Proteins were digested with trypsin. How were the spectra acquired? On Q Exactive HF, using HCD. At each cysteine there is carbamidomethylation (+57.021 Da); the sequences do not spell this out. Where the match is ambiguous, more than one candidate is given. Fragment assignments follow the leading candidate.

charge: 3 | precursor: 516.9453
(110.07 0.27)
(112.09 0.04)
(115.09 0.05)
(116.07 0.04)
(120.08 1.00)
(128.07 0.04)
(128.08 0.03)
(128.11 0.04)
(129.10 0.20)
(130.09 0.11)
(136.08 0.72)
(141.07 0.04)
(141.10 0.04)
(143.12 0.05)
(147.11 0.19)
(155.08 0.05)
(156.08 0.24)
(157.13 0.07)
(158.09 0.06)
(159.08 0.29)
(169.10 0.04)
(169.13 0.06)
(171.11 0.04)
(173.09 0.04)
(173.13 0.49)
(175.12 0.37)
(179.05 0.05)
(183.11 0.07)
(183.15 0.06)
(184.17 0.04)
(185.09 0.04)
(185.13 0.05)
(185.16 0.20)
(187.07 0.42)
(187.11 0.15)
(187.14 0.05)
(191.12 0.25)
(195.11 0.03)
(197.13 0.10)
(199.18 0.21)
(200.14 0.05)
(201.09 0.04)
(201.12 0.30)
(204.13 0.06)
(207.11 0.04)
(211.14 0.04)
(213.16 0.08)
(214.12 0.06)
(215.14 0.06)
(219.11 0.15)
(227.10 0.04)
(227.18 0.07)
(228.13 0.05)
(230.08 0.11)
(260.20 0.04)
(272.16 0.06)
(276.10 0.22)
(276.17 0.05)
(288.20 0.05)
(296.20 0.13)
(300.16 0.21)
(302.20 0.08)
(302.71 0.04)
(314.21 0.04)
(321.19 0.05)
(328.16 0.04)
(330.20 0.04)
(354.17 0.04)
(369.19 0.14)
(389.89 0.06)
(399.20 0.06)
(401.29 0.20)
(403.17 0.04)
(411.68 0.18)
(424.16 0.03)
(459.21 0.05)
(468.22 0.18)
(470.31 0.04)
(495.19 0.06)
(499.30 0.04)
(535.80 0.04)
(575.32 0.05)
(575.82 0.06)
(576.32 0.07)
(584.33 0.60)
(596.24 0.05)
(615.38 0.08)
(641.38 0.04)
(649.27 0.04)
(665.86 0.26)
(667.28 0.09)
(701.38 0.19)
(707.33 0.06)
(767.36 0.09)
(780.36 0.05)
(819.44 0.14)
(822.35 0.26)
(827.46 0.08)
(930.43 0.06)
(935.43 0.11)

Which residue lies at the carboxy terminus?
Arginine, written R.

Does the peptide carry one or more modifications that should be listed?
No, none.

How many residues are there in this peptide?
Residue count: 13.

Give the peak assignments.
175.12 (y1), 288.20 (y2), 401.29 (y3), 615.38 (y5), 827.46 (y7), 535.80 (y9(2+)), 584.33 (y10(2+)), 389.89 (y10(3+)), 665.86 (y11(2+)), 701.38 (y12(2+)), 219.11 (b2), 158.09 (y1-17), 575.32 (y10-18(2+)), 575.82 (y10-17(2+)), 459.21 (b8-17(2+)), 191.12 (a2), 369.19 (int(RPD)), 112.09 (imm R-17), 120.08 (imm F), 136.08 (imm Y), 576.32 (y10-17(2+) M+1)

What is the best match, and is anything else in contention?
FAYPSRPDVDILR (0.99)